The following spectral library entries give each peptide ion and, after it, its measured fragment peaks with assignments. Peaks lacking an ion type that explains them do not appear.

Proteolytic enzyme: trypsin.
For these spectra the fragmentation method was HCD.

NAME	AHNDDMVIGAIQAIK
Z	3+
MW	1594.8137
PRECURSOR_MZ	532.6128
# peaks
101.071  28 "imm. Q"
104.053  40 "imm. M"
110.071  59 "imm. H"
129.102  21 "y1-18"
130.086  13 "y1-17"
147.113  28 "y1"
209.104  30 "b2"
242.150  19 "int. IQ"
313.187  25 "int. AIQ"
331.234  17 "y3"
459.292  19 "y4"
553.200  59 "b5"
572.376  15 "y5"
643.416  15 "y6"
684.240  81 "b6"
700.436  100 "y7"
755.312  18 "a7"
783.308  51 "b7"
798.412  15 "p^2"
813.520  36 "y8"
$$$$
Match confidence: firm, 99%

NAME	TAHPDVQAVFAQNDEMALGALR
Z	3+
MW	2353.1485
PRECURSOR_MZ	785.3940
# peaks
101.071  19 "imm. Q"
110.071  27 "imm. H"
120.081  100 "imm. F"
175.119  23 "y1"
200.103  13 "int. QA"
219.113  11 "int. FA"
288.204  10 "y2"
310.151  18 "b3"
347.171  7 "int. FAQ"
375.182  12 "b7^2"
410.701  31 "b8^2"
416.262  41 "y4"
460.235  11 "b9^2"
511.252  9 "int. PDVQA"
529.346  27 "y5"
600.383  42 "y6"
610.321  8 "int. PDVQAV"
621.300  13 "b6"
731.424  37 "y7"
749.358  29 "b7"
820.395  82 "b8"
842.459  8 "y8-18"
860.467  36 "y8"
891.473  9 "a9"
919.464  77 "b9"
975.493  37 "y9"
1066.533  23 "b10"
1072.514  9 "y10-17"
1089.536  50 "y10"
1137.570  15 "b11"
1200.571  21 "y11-17"
1217.595  23 "y11"
1288.631  19 "y12"
1435.702  15 "y13"
$$$$
Match confidence: firm, 99%

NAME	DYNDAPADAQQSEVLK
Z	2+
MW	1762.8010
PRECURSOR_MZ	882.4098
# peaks
129.102  7 "y1-18"
136.076  15 "imm. Y"
147.113  10 "y1"
230.078  11 "int. ND"
251.103  46 "a2"
260.197  6 "y2"
279.098  17 "b2"
301.115  8 "int. NDA"
355.162  6 "int. DAPA"
393.141  9 "b3"
483.220  5 "int. PADAQ"
508.168  17 "b4"
562.177  6 "b5-17"
575.340  8 "y5"
579.204  6 "b5"
593.310  16 "y11^2"
611.279  6 "int. PADAQQ"
703.399  6 "y6"
831.457  6 "y7"
902.496  16 "y8"
1017.524  11 "y9"
1088.560  12 "y10"
1185.612  100 "y11"
1256.645  10 "y12"
1371.677  6 "y13"
$$$$
Match confidence: firm, 99%